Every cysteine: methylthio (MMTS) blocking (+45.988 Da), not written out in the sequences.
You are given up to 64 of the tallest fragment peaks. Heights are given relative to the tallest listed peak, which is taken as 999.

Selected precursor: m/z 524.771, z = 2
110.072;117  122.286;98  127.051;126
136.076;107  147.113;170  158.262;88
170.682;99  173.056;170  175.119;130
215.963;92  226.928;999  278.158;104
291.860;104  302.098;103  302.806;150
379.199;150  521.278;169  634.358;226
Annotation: 634.36 -> y6, 173.06 -> b2, 147.11 -> y1, 521.28 -> y5, 379.20 -> y3, 278.16 -> y2, 302.10 -> b3
Candidate peptides:
#1 GDEILAATMK (99%)
Mods: none
Calculated mass: 1047.5270 Da
Share of listed intensity explained: 34%
Backbone bonds with an ion: 7 of 9
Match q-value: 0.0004
Source protein: RING-type E3 ubiquitin-protein ligase PPIL2 (PPIL2, Q13356)

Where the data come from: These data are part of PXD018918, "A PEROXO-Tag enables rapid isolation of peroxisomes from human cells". Species sampled: Homo sapiens. Sample conditions: strain: HEK293T; material: whole-cell lysate; extract: none (whole-cell digest); pool: Control-PEROXO and HA-PEROXO cells combined, high pH fractionated. Cleavage enzyme: trypsin. Spectrometer: Q Exactive HF-X.